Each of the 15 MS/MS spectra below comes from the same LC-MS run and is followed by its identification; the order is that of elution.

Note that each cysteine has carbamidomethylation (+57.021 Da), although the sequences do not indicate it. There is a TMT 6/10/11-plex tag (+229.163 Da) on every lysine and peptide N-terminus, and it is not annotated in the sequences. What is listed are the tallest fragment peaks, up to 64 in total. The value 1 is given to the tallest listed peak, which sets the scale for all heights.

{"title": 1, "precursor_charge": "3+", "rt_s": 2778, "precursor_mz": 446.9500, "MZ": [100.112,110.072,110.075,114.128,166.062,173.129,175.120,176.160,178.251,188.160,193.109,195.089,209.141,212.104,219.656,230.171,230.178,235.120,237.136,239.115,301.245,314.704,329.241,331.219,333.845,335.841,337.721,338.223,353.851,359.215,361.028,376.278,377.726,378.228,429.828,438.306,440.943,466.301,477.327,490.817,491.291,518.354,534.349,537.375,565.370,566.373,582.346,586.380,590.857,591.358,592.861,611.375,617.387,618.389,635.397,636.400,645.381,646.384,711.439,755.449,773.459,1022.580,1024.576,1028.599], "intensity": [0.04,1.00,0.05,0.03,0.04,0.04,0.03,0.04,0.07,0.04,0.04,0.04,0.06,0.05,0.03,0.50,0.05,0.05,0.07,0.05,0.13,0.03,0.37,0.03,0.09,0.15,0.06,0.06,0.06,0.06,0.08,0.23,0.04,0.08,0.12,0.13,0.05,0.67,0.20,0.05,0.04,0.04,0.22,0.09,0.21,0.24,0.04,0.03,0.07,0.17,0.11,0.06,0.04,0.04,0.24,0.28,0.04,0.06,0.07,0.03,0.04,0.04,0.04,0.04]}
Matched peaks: y1 +K 376.28, y2 +T 477.33, y4 +PH 711.44, y6(2+) +IR 490.82, b1 +E 359.22, b3(2+) +IR 314.70, b3-17 611.38, a1 331.22, p-18(3+) 440.94, immonium H 110.07, intact tag 230.17
Possible identities:
1. EIRPHTK (confidence 0.90)

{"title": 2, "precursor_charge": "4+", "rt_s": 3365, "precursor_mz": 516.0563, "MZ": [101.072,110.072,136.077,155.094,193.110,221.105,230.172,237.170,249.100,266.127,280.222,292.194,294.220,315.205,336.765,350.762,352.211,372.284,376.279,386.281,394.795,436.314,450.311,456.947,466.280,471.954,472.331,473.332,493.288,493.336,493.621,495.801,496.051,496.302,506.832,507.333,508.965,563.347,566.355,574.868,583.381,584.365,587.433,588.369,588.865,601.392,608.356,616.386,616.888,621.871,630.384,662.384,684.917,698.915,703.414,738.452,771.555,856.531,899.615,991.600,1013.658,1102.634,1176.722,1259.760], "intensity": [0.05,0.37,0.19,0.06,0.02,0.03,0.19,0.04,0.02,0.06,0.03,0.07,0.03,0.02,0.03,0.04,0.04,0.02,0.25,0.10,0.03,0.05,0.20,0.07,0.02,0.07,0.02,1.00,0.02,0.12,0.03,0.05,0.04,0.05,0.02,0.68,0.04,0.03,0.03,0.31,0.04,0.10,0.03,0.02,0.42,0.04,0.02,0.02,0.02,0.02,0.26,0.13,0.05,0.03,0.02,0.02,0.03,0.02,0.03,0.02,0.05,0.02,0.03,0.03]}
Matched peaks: y1 +K 376.28, y2 +P 473.33, y2(2+) 237.17, y3 +Q 601.39, y4 +H 738.45, b1 +K 587.43, b1(2+) 294.22, b2(2+) +L 350.76, b3 +A 771.56, b3(2+) 386.28, b4 +Q 899.62, b4(2+) 450.31, b5 +N 1013.66, b5(2+) 507.33, b6 +Y 1176.72, b6(2+) 588.87, b7(2+) +M[+15.9949] 662.38, y3-18 583.38, y3-17 584.37, b7-64 1259.76, internal HQ 266.13, immonium Q 101.07, immonium H 110.07, immonium Y 136.08, intact tag 230.17
Possible identities:
1. KLAQNYM[+15.9949]HQPK (confidence 0.99)

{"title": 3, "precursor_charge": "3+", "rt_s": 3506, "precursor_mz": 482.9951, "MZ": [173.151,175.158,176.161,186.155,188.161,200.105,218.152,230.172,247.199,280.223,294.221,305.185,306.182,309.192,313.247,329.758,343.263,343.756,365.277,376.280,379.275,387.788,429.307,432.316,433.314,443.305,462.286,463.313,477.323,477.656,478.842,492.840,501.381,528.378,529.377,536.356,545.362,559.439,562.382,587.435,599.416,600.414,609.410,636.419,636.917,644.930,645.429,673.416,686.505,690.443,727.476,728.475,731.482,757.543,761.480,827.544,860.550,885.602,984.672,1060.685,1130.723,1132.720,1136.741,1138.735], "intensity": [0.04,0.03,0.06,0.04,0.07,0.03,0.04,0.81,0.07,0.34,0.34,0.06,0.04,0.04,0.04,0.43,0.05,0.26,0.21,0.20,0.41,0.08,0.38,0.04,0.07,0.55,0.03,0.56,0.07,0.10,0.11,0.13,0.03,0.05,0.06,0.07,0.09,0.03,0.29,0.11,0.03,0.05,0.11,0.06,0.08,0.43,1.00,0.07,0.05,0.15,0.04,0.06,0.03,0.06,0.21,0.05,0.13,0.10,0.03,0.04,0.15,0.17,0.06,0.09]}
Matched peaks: y1 +K 376.28, y2 +S 463.31, y3 +V 562.38, y4 +Q 690.44, y5 +A 761.48, y6 +V 860.55, b1 +K 587.44, b1(2+) 294.22, b2 +V 686.51, b2(2+) 343.76, b3 +A 757.54, b3(2+) 379.28, b4 +Q 885.60, b4(2+) 443.31, b5 +V 984.67, b5(2+) 492.84, b6(2+) +S 536.36, y4-17 673.42, a1 559.44, p-17(3+) 477.32, intact tag 230.17, p-17(3+) iso1 477.66
Possible identities:
1. KVAQVSK (confidence 0.99)

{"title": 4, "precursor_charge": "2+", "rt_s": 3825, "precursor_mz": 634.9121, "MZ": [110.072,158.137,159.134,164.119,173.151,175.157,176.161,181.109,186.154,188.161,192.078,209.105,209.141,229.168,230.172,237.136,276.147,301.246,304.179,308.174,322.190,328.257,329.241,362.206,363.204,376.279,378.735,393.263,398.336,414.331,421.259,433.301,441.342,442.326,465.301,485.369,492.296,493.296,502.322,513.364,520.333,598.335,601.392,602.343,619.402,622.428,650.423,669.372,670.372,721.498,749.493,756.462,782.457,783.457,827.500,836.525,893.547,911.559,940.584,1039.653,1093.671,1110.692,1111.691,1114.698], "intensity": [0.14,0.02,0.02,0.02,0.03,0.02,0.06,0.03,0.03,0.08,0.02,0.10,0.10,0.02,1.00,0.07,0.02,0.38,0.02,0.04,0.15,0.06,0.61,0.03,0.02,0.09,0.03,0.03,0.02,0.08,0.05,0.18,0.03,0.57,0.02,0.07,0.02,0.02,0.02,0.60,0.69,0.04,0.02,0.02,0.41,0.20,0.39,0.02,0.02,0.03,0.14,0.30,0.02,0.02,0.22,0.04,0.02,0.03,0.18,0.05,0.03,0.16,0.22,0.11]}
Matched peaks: y1 +K 376.28, y2 +G 433.30, y3 +S 520.33, y4 +V 619.40, y5 +H 756.46, y5(2+) 378.74, y6 +A 827.50, y7 +L 940.58, b1 +V 329.24, b2 +L 442.33, b3 +A 513.36, b4 +H 650.42, b5 +V 749.49, b6 +S 836.53, b7 +G 893.55, y3-18 502.32, y4-18 601.39, a1 301.25, a2 414.33, a3 485.37, a4 622.43, a5 721.50, internal AH-28 181.11, internal AH 209.11, internal HV-28 209.14, internal HV 237.14, internal AHV 308.17, internal LAH 322.19, internal LAHV 421.26, immonium H 110.07, intact tag 230.17
Possible identities:
1. VLAHVSGK (confidence 0.99)

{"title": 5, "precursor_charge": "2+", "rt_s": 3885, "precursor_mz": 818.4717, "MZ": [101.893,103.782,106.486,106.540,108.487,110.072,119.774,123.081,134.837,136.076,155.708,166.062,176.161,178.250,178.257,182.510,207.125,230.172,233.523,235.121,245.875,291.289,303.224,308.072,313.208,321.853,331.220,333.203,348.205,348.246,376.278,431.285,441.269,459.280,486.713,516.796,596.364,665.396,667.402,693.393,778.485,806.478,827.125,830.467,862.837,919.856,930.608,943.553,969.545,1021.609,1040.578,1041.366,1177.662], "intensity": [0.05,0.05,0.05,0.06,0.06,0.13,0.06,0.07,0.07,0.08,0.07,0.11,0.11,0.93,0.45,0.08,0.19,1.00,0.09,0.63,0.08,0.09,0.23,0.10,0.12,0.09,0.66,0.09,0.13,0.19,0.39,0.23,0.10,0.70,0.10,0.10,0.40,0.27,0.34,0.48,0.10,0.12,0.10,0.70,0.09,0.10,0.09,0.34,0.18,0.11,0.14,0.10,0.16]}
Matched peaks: y1 +K 376.28, y3 +GY 596.36, y4 +A 667.40, y5 +Y 830.47, y6 +I 943.55, y8 +PH 1177.66, b1 +T 331.22, b2 +Q 459.28, b4 +PH 693.39, b5 +I 806.48, b6 +Y 969.55, b7 +A 1040.58, b2-18 441.27, a1 303.22, a2 431.29, a4 665.40, a5 778.49, internal PH-28 207.13, internal PH 235.12, internal PHI 348.21, immonium H 110.07, immonium Y 136.08, intact tag 230.17
Possible identities:
1. TQPHIYAGYK (confidence 0.99)

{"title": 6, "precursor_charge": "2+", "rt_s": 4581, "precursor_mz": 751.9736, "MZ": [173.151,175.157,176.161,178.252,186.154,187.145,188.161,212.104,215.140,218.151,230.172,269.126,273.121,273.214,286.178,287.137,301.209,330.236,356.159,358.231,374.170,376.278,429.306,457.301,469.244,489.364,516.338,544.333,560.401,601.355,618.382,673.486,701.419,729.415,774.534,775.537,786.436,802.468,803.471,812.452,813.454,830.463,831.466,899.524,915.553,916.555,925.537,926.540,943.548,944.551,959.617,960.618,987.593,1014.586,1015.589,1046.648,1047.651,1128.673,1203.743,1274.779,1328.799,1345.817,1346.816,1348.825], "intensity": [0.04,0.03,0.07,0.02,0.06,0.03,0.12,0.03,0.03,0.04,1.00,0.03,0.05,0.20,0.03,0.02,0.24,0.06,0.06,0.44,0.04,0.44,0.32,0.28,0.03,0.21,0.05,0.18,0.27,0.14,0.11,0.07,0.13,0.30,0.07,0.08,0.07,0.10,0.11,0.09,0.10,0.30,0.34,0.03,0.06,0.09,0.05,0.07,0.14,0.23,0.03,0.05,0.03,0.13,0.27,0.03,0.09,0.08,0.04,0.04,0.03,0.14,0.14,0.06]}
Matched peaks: y1 +K 376.28, y2 +I 489.36, y3 +A 560.40, y4 +I 673.49, y5 +T 774.53, y7 +GQ 959.62, y8 +S 1046.65, b1 +A 301.21, b2 +G 358.23, b3 +V 457.30, b4 +S 544.33, b5 +G 601.36, b6 +Q 729.42, b7 +T 830.46, b8 +I 943.55, b9 +A 1014.59, b7-18 812.45, b8-18 925.54, a1 273.21, a2 330.24, a3 429.31, a4 516.34, a6 701.42, a7 802.47, a8 915.55, internal TI-28 187.15, internal TI 215.14, internal GQT-18 269.13, internal SGQ 273.12, internal TIA 286.18, internal GQT 287.14, internal SGQT 374.17, intact tag 230.17
Possible identities:
1. AGVSGQTIAIK (confidence 0.99)

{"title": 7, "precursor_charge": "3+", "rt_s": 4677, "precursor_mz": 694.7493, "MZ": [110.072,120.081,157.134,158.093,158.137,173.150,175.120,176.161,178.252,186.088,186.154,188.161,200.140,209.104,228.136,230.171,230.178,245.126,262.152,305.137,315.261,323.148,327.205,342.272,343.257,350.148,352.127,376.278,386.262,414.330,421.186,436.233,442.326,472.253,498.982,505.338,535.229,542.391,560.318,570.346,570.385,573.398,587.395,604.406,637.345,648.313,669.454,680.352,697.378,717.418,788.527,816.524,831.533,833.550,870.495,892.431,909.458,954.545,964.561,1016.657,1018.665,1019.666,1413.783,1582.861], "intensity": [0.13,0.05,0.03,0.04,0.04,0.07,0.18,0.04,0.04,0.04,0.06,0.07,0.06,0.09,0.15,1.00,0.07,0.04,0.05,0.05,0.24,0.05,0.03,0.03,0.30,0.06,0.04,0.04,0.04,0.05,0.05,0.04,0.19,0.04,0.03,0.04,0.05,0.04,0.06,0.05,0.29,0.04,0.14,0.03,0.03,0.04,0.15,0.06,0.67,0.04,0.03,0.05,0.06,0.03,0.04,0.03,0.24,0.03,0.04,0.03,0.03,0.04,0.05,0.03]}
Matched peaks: y1 +R 175.12, y2 +S 262.15, y5 +ANI 560.32, y6 +H 697.38, y8 +PD 909.46, y10 +FK 1413.78, y13(2+) +VQV 870.50, b1 +I 343.26, b2 +V 442.33, b3 +Q 570.39, b4 +V 669.45, b5 +F 816.52, b6(2+) +K 587.40, y1-17 158.09, y2-17 245.13, y4-17 472.25, y6-17 680.35, y8-17 892.43, a1 315.26, a2 414.33, a3 542.39, a5 788.53, internal AN 186.09, internal VQ-28 200.14, internal HA 209.10, internal VQ 228.14, internal HAN 323.15, internal VQV 327.21, internal PDH 350.15, internal PDHA 421.19, internal HANI 436.23, internal FK 505.34, internal PDHAN 535.23, internal KPD 570.35, internal VFK 604.41, internal PDHANI 648.31, internal FKPD 717.42, immonium H 110.07, immonium F 120.08, intact tag 230.17
Possible identities:
1. IVQVFKPDHANISR (confidence 0.99)

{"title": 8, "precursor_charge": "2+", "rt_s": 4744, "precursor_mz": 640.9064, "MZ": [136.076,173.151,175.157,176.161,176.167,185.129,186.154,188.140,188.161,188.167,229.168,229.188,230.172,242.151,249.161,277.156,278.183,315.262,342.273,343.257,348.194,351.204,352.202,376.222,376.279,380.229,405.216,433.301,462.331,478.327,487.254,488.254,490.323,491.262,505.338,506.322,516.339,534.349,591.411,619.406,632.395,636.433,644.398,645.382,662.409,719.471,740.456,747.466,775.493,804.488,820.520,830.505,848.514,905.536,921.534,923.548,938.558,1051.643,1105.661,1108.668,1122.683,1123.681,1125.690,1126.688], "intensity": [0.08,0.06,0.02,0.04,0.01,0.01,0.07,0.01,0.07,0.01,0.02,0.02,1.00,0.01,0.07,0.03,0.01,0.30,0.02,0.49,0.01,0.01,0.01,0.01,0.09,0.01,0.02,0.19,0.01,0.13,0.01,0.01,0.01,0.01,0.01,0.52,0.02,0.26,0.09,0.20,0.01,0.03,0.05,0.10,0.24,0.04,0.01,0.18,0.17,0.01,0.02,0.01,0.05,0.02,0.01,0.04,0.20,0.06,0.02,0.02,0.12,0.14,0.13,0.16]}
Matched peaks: y1 +K 376.28, y2 +G 433.30, y3 +T 534.35, y4 +Q 662.41, y5 +I 775.49, y6 +Y 938.56, b1 +L 343.26, b2 +Y 506.32, b3 +I 619.41, b4 +Q 747.47, b5 +T 848.51, b6 +G 905.54, y3-18 516.34, y4-18 644.40, y4-17 645.38, y6-17 921.53, b5-18 830.51, a1 315.26, a2 478.33, a3 591.41, a4 719.47, a5 820.52, p-17(2+) 632.40, internal IQ 242.15, internal YI-28 249.16, internal YI 277.16, internal YIQ 405.22, immonium Y 136.08, intact tag 230.17
Possible identities:
1. LYIQTGK (confidence 0.99)

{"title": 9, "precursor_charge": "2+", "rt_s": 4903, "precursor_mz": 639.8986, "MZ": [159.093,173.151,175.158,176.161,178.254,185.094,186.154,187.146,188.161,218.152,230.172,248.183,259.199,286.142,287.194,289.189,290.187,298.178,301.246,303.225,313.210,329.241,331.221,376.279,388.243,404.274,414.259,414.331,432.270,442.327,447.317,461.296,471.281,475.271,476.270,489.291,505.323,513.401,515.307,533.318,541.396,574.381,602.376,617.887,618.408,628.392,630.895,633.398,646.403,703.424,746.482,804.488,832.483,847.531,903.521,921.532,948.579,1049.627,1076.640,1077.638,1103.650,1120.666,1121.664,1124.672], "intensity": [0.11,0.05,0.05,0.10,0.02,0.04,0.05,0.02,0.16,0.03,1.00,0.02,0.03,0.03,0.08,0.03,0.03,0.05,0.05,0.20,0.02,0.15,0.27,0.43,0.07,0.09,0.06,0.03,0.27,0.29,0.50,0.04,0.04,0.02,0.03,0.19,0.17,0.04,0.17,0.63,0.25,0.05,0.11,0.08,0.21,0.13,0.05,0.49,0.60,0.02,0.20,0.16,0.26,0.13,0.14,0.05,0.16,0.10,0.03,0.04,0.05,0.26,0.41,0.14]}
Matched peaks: y1 +K 376.28, y2 +A 447.32, y3 +W 633.40, y4 +L 746.48, y5 +T 847.53, y6 +T 948.58, b1 +T 331.22, b2 +T 432.27, b3 +T 533.32, b4 +L 646.40, b5 +W 832.48, b6 +A 903.52, b2-18 414.26, b3-18 515.31, b4-18 628.39, a1 303.23, a2 404.27, a3 505.32, a4 618.41, a5 804.49, p-18(2+) 630.90, immonium W 159.09, intact tag 230.17
Possible identities:
1. TTTLWAK (confidence 0.99)

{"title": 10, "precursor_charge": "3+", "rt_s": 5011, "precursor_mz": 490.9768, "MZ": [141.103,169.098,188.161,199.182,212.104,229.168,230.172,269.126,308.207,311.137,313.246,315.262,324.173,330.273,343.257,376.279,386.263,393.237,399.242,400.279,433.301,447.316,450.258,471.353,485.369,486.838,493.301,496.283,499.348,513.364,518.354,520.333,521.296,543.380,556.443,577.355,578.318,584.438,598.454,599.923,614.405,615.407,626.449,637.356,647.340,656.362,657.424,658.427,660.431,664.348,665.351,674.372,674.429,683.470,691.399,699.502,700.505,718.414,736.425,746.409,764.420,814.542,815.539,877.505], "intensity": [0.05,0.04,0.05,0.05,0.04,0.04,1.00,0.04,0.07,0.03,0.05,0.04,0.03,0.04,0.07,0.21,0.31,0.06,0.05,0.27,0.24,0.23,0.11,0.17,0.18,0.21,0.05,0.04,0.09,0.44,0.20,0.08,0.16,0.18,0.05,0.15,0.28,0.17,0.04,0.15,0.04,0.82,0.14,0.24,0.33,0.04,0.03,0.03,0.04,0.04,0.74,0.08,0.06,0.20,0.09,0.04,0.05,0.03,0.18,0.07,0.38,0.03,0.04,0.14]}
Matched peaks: y1 +K 376.28, y2 +G 433.30, y3 +S 520.33, y4 +G 577.36, y5 +N 691.40, b1 +I 343.26, b2 +G 400.28, b3 +I 513.36, b4 +I 626.45, b5 +G 683.47, y5-17 674.37, a1 315.26, a3 485.37, a4 598.45, internal GPN 269.13, intact tag 230.17
Possible identities:
1. IGIIGPNGSGK (confidence 0.99)

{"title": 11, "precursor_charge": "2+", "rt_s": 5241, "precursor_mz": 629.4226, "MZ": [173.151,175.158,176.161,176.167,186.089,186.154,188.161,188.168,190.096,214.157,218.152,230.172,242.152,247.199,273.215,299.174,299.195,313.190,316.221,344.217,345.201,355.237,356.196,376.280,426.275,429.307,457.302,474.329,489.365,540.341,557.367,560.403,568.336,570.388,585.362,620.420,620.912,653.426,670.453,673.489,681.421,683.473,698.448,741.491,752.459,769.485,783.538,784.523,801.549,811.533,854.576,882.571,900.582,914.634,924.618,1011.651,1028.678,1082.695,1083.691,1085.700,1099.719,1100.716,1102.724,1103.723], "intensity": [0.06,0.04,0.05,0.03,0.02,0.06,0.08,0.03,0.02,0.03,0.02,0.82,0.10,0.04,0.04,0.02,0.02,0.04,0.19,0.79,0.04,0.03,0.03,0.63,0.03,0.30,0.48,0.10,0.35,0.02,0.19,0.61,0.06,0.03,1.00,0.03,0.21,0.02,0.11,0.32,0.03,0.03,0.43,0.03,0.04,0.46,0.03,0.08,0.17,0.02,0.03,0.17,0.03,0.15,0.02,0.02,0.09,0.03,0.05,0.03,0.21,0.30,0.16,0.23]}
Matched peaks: y1 +K 376.28, y2 +I 489.37, y3 +A 560.40, y4 +I 673.49, y5 +Q 801.55, y6 +L 914.63, b1 +N 344.22, b2 +L 457.30, b3 +Q 585.36, b4 +I 698.45, b5 +A 769.49, b6 +I 882.57, y5-17 784.52, b3-17 568.34, b4-17 681.42, b5-17 752.46, a1 316.22, a2 429.31, a3 557.37, a4 670.45, a5 741.49, a6 854.58, p-18(2+) 620.42, p-17(2+) 620.91, internal LQ-28 214.16, internal LQ 242.15, internal QIA 313.19, internal LQI 355.24, internal LQIA 426.28, intact tag 230.17
Possible identities:
1. NLQIAIK (confidence 0.99)

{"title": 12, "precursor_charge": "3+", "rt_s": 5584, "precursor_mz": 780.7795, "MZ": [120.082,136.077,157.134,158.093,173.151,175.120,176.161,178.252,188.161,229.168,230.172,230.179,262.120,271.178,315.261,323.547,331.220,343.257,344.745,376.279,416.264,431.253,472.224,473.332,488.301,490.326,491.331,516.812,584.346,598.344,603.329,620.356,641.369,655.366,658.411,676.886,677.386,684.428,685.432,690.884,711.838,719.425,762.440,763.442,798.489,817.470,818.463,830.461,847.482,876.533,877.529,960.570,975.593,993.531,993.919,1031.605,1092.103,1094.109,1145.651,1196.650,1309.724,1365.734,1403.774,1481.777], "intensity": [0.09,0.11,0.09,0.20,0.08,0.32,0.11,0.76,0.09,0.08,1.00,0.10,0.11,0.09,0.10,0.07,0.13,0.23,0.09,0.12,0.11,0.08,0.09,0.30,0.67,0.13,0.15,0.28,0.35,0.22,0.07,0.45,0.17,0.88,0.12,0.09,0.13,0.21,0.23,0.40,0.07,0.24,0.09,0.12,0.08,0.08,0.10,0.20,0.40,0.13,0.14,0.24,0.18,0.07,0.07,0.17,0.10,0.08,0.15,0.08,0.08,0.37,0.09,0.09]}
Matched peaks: y1 +R 175.12, y4 +GAL 416.26, y6 +GF 620.36, y7 +V 719.43, y8 +Q 847.48, y9 +I 960.57, y10 +A 1031.61, y11 +N 1145.65, y13 +GY 1365.73, b1 +T 331.22, b2(2+) +K 344.75, b5 +ATD 975.59, b5(2+) 488.30, b6(2+) +G 516.81, b7(2+) +Y 598.34, b8 +N 1309.72, b8(2+) 655.37, b9(2+) +A 690.88, y1-17 158.09, y2-17 271.18, y6-17 603.33, y8-17 830.46, internal GFG 262.12, immonium F 120.08, immonium Y 136.08, intact tag 230.17
Possible identities:
1. TKATDGYNAIQVGFGALR (confidence 0.99)

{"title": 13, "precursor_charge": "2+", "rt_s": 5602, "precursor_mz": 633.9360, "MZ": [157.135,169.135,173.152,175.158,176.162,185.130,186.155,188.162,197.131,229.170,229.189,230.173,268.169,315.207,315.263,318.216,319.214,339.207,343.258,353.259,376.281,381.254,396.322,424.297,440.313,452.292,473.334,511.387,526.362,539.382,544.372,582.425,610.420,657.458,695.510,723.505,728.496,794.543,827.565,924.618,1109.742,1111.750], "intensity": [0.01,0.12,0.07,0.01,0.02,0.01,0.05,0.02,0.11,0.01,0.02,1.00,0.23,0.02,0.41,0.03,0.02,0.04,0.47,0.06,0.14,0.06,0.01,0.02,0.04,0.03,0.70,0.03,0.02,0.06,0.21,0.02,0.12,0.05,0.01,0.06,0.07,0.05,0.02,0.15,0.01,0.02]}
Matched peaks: y1 +K 376.28, y2 +P 473.33, y3 +A 544.37, y4 +I 657.46, y5 +A 728.50, y6 +V 827.57, y7 +P 924.62, b1 +L 343.26, b2 +P 440.31, b3 +V 539.38, b4 +A 610.42, b5 +I 723.51, b6 +A 794.54, y3-18 526.36, a1 315.26, a3 511.39, a4 582.43, a5 695.51, internal AI-28 157.14, internal PV-28 169.14, internal AI 185.13, internal PV 197.13, internal PVA 268.17, internal PVAI 381.25, internal PVAIA 452.29, intact tag 230.17
Possible identities:
1. LPVAIAPK (confidence 0.99)

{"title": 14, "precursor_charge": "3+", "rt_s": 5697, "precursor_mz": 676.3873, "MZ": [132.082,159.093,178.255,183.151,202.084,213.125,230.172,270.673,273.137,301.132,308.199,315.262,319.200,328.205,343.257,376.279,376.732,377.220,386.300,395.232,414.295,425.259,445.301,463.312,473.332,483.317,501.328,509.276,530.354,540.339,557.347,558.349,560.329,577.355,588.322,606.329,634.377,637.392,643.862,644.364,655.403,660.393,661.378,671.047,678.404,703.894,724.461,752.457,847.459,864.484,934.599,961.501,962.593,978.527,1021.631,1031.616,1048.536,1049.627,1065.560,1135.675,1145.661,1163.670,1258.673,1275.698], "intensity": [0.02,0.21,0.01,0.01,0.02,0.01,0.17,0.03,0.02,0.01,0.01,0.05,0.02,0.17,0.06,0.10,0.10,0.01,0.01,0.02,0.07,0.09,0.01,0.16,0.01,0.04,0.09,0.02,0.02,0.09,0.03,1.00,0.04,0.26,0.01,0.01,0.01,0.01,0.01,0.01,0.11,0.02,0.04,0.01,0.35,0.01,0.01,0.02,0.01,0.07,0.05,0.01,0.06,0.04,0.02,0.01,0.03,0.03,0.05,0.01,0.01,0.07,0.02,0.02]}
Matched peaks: y1 +K 376.28, y2 +S 463.31, y3 +N 577.36, y4 +T 678.40, y5 +W 864.48, y6 +N 978.53, y7 +S 1065.56, y9 +PL 1275.70, b1 +I 343.26, b2 +A 414.30, b3 +S 501.33, b4 +G 558.35, b5 +P 655.40, b6 +P 752.46, b8 +PL 962.59, b9 +S 1049.63, b10 +N 1163.67, y2-18 445.30, y3-17 560.33, y4-18 660.39, y4-17 661.38, y5-17 847.46, y6-17 961.50, y7-17 1048.54, y9-17 1258.67, b3-18 483.32, b4-18 540.34, b5-18 637.39, b9-18 1031.62, b10-18 1145.66, a1 315.26, a2 386.30, a3 473.33, a4 530.35, a6 724.46, a8 934.60, a9 1021.63, a10 1135.68, internal SN 202.08, internal NW-28 273.14, internal NW 301.13, internal PPL 308.20, internal PPLS 395.23, internal PPLSN 509.28, internal PPPLSN 606.33, immonium W 159.09, intact tag 230.17
Possible identities:
1. IASGPPPLSNWTNSK (confidence 0.99)

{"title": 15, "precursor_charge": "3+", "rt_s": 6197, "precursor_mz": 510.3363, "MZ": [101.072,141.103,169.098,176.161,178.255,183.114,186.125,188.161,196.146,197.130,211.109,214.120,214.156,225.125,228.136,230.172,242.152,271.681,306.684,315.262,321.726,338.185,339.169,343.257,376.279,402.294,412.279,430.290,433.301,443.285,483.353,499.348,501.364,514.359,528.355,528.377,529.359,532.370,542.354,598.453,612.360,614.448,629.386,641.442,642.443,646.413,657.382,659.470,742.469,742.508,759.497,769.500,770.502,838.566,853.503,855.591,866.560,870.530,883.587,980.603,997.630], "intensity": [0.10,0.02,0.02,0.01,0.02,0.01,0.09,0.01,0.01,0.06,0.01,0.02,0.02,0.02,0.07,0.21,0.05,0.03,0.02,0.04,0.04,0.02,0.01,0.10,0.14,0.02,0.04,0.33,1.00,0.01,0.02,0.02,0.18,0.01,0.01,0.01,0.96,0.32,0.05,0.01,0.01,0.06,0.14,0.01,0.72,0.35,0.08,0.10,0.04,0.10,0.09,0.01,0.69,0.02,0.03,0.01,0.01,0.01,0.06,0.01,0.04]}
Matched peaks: y1 +K 376.28, y2 +G 433.30, y3 +V 532.37, y4 +N 646.41, y5 +I 759.50, b1 +L 343.26, b2 +S 430.29, b3 +V 529.36, b4 +L 642.44, b5 +Q 770.50, b6 +I 883.59, b7 +N 997.63, y3-18 514.36, y4-17 629.39, y5-17 742.47, y6-17 870.53, b2-18 412.28, b6-17 866.56, b7-17 980.60, a1 315.26, a2 402.29, a3 501.36, a4 614.45, a5 742.51, a6 855.59, internal NV-28 186.13, internal NV 214.12, internal LQ-28 214.16, internal IN 228.14, internal LQ 242.15, immonium Q 101.07, intact tag 230.17
Possible identities:
1. LSVLQINVGK (confidence 0.99)

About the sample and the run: Source organism: Desulfitobacterium hafniense DCB-2. Sample conditions: strain: DCB-2; material: cells; extract: OFF-Gel peptide fraction; fraction: 12. The proteins underwent trypsin digestion. MS instrument: Orbitrap Fusion Lumos | fragmentation: HCD.